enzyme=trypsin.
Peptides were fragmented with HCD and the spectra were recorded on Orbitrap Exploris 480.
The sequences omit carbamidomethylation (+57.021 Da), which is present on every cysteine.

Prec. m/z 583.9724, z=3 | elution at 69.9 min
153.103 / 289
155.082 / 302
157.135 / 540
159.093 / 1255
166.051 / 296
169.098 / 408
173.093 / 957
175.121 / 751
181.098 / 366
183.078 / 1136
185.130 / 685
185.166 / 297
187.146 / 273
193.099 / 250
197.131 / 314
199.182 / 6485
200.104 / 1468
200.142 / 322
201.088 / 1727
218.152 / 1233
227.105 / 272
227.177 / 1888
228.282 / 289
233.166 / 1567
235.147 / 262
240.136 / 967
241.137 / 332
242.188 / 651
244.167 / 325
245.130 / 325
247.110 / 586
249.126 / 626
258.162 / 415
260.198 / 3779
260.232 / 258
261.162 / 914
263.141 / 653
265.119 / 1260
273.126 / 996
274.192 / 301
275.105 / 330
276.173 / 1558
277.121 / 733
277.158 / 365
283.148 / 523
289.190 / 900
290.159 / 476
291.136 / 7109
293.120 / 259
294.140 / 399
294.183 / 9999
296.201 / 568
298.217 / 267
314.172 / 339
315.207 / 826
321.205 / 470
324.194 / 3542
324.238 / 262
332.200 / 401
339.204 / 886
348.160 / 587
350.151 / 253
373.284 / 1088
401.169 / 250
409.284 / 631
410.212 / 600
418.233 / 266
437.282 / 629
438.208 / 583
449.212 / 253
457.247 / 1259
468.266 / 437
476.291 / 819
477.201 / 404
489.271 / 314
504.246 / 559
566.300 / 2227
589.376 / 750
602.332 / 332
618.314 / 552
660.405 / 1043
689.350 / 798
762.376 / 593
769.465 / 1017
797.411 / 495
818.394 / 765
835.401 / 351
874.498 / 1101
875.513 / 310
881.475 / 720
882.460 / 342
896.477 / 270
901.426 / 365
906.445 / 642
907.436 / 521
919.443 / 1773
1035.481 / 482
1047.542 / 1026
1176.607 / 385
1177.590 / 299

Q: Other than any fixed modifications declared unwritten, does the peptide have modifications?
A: The answer is no.

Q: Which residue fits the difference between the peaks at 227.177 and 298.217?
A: That is a gap of 71.040, so it matches alanine (A) (residue mass 71.037).

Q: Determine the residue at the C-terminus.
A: Lysine (K)

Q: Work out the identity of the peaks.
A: 218.152 [y2], 289.190 [y3], 418.233 [y4], 489.271 [y5], 618.314 [y6], 689.350 [y7], 818.394 [y8], 919.443 [y9], 1047.542 [y10], 762.376 [y14++], 227.177 [b2], 298.217 [b3], 200.142 [y2-H2O], 901.426 [y9-H2O], 199.182 [a2]

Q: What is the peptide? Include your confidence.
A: LIAEFEKTEAEAEAAK
Probability correct: 99%